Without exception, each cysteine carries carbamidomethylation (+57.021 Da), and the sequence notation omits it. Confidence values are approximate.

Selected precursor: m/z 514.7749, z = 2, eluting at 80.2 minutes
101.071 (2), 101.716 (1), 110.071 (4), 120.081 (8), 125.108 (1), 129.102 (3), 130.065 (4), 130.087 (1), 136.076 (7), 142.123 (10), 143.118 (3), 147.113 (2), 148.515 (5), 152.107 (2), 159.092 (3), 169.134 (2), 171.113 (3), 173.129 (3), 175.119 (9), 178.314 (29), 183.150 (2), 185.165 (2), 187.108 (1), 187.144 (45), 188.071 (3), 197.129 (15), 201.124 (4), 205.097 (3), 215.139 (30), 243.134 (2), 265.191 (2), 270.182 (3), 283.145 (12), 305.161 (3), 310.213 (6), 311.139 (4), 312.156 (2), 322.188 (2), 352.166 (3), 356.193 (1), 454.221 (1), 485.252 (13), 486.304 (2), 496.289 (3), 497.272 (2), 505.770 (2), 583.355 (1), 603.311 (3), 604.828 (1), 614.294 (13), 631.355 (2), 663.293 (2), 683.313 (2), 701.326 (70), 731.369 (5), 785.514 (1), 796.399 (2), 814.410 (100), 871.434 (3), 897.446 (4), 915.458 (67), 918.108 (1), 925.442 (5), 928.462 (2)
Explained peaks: {"imm F": 120.08, "imm Y": 136.08, "LS-28 internal": 173.13, "y1": 175.12, "a2": 187.14, "b2-18": 197.13, "LS internal": 201.12, "b2": 215.14, "YF-28 internal": 283.15, "y2-17": 305.16, "b3-18": 310.21, "YF internal": 311.14, "y2": 322.19, "y3": 485.25, "p-18^2": 505.77, "y4": 614.29, "y5-18": 683.31, "y5": 701.33, "y6-18": 796.40, "y6": 814.41, "y7-18": 897.45, "y7": 915.46}
Possible sequences:
1. ITLSEYFR | confident
Theoretical neutral mass: 1027.5338 Da | Share of listed intensity explained: 76% | Bonds covered: 7 of 7 | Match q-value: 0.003 | Protein's organism: Homo sapiens | Observed mass: 1027.535 Da | Specificity: one end was not made by the enzyme | Order taken from the database: none

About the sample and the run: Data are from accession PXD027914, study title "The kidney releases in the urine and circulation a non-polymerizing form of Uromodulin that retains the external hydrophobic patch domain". The origin of the sample is Homo sapiens. Digestion protease: trypsin. Fragment ions were generated by HCD.